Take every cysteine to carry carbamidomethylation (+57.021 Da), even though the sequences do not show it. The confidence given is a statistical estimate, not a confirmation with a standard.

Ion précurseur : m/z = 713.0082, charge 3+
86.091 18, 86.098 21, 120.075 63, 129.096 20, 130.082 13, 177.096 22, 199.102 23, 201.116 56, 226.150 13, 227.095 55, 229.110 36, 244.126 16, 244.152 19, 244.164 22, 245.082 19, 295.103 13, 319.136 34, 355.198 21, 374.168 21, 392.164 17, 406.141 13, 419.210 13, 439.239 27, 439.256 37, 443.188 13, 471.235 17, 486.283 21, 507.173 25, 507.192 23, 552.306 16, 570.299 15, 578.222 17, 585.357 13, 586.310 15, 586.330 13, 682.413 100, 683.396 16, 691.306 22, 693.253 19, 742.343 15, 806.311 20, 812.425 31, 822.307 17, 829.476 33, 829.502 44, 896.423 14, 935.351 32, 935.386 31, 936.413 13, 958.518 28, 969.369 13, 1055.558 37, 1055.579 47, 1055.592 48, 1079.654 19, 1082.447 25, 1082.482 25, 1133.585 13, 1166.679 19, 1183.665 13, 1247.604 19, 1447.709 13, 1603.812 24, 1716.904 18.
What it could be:
1. LPM[Oxidation]FDADEFPEFPVIEPK (98%)
Formula: C101H145N19O30S | Theoretical neutral mass: 2136.0125 Da | Bond coverage: 9 of 17 | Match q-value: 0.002
Identified fragments:
| m/z | ion |
|---|---|
| 86.098 | immonium L/I |
| 130.082 | y1-17 |
| 226.150 | y2-18 |
| 244.164 | y2 |
| 355.198 | y3-18 |
| 374.168 | int EFP |
| 392.164 | int PM[Oxidation]F |
| 439.256 | int PVIE |
| 486.283 | y4 |
| 507.192 | int PM[Oxidation]FD |
| 578.222 | int PM[Oxidation]FDA |
| 585.357 | y5 |
| 682.413 | y6 |
| 691.306 | b6 |
| 693.253 | int PM[Oxidation]FDAD |
| 742.343 | b7-64 |
| 829.476 | y7 |
| 935.386 | b8 |
| 958.518 | y8 |
| 1055.579 | y9 |
| 1082.447 | b9 |

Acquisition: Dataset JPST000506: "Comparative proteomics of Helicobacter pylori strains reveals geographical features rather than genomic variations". Sample details: organism: Helicobacter pylori. Digest: trypsin.